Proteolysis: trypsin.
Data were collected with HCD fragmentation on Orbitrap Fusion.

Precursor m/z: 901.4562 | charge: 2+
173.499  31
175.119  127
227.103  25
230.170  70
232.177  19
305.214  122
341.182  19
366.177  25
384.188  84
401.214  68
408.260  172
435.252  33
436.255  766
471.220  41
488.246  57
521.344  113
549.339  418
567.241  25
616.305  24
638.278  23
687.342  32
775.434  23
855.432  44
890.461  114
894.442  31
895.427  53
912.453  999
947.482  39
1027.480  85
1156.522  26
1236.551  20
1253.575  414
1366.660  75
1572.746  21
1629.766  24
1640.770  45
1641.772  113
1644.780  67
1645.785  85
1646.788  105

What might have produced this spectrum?
[TMTpro]-MIPEDGPAAQSPER
P(correct): 99%
Other possibilities: n/a

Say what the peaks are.
175.119: y(1); 401.214: y(3); 488.246: y(4); 616.305: y(5); 687.342: y(6); 855.432: y(8); 912.453: y(9); 1027.480: y(10); 1156.522: y(11); 1253.575: y(12); 1366.660: y(13); 436.255: b(1); 549.339: b(2); 775.434: b(4); 890.461: b(5); 947.482: b(6); 384.188: y(3)-NH3; 471.220: y(4)-NH3; 894.442: y(9)-H2O; 895.427: y(9)-NH3; 1236.551: y(12)-NH3; 408.260: a(1); 521.344: a(2); 227.103: int PE; 567.241: int PEDGPA; 305.214: intact tag

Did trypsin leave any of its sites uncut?
No, none.

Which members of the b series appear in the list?
b1, b2, b4, b5 and b6.

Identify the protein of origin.
2-oxoglutarate dehydrogenase-like, mitochondrial (Ogdhl, D3ZQD3), residues 870 to 883.